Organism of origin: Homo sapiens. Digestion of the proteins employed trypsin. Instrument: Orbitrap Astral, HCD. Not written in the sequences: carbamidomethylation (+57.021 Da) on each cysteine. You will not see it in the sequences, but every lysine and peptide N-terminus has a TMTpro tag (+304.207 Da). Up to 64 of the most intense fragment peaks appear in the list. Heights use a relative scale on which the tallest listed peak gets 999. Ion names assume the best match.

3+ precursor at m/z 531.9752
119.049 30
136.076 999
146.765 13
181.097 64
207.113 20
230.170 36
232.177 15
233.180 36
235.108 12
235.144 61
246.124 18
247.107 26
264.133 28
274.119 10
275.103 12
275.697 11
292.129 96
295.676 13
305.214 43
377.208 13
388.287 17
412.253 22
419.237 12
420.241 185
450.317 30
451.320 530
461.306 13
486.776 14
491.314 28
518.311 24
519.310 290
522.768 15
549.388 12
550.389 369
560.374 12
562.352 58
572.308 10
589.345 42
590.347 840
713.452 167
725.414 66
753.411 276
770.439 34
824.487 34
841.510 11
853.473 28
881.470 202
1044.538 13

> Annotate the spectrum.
[(136.076, "imm. Y"), (207.113, "internal AY-CO"), (235.108, "internal AY"), (264.133, "internal YQ-CO"), (275.697, "y2^2"), (292.129, "internal YQ"), (305.214, "whole tag"), (420.241, "b1"), (451.320, "y1"), (491.314, "a2"), (519.310, "b2"), (550.389, "y2"), (562.352, "a3"), (590.347, "b3"), (713.452, "y3"), (725.414, "a4"), (753.411, "b4"), (824.487, "y4-NH3"), (841.510, "y4"), (853.473, "a5"), (881.470, "b5"), (1044.538, "b6")]

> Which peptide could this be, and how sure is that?
DVAYQYVK (confident)

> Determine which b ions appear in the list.
b1, b2, b3, b4, b5 and b6.

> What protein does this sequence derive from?
Single-stranded DNA-binding protein, mitochondrial (SSBP1, Q04837), residues 96 to 103.

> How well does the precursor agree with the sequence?
The calculated value is m/z 531.9759, and the resulting error is -1.4 ppm.

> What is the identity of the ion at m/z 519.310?
The ion b2 gives the peak at m/z 519.310; it corresponds to the first 2 residues (DV), charge 1+.